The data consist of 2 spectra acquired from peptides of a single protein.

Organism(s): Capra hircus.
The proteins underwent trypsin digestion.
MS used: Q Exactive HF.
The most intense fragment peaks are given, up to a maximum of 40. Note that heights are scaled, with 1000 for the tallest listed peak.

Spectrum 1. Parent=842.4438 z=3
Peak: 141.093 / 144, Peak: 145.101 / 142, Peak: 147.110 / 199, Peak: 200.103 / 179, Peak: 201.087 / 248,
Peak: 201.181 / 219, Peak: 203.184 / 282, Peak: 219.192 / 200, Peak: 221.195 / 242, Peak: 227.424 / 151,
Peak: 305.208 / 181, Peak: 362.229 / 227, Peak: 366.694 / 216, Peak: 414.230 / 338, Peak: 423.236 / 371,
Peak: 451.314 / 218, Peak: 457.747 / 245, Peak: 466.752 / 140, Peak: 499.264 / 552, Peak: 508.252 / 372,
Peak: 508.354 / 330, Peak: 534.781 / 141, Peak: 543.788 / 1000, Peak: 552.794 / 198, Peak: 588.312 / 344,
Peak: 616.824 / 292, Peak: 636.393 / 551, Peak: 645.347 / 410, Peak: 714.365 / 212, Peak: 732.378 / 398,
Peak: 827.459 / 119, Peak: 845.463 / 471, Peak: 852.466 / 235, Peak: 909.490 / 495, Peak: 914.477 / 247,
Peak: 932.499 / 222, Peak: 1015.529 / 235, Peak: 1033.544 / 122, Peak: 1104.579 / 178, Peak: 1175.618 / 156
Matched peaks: y1 at 451.314 | y4 at 636.393 | y6 at 852.466 | y7 at 909.490 | b1 at 362.229 | b4 at 645.347 | b5 at 732.378 | b6 at 845.463 | b7 at 932.499 | b8 at 1033.544 | b9 at 1104.579 | b10 at 1175.618 | b5-H2O at 714.365 | b6-H2O at 827.459 | b7-H2O at 914.477 | b8-H2O at 1015.529 | AAG internal at 200.103 | AE internal at 201.087 | cleaved tag at 305.208
Interpretation: [iTRAQ8plex]-GPADSLSTAAGAAELGSEGAGK[iTRAQ8plex], almost certain, 99%

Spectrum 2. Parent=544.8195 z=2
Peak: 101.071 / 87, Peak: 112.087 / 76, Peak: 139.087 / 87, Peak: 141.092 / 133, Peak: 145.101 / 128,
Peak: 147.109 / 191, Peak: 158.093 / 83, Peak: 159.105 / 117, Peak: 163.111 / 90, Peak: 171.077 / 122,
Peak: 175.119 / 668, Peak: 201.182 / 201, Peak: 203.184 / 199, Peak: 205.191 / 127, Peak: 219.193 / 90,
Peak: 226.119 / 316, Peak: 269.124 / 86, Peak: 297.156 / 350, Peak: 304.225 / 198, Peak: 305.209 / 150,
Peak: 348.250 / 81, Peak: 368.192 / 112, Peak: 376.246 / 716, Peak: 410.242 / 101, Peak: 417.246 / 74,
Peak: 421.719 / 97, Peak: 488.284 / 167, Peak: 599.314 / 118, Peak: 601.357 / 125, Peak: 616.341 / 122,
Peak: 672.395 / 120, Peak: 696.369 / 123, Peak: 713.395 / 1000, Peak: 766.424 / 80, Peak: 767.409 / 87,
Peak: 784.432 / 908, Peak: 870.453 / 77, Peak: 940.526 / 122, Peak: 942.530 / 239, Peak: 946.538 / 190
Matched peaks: y1 at 175.119 | y3 at 417.246 | y4 at 488.284 | y5 at 616.341 | y6 at 713.395 | b1 at 376.246 | b3 at 601.357 | b4 at 672.395 | y1-NH3 at 158.093 | y5-NH3 at 599.314 | y6-NH3 at 696.369 | a1 at 348.250 | PQ internal at 226.119 | PQA internal at 297.156 | PQAL internal at 410.242 | Q immonium at 101.071 | R-NH3 immonium at 112.087
Interpretation: [iTRAQ8plex]-APQALER, almost certain, 98%

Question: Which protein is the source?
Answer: Interferon regulatory factor 2 binding protein 2 (IRF2BP2, A0A452E944).

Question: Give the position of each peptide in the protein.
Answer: APQALER (110-116), GPADSLSTAAGAAELGSEGAGK (269-290).

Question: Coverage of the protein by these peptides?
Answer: Covered: 29 of 588 residues = 5%.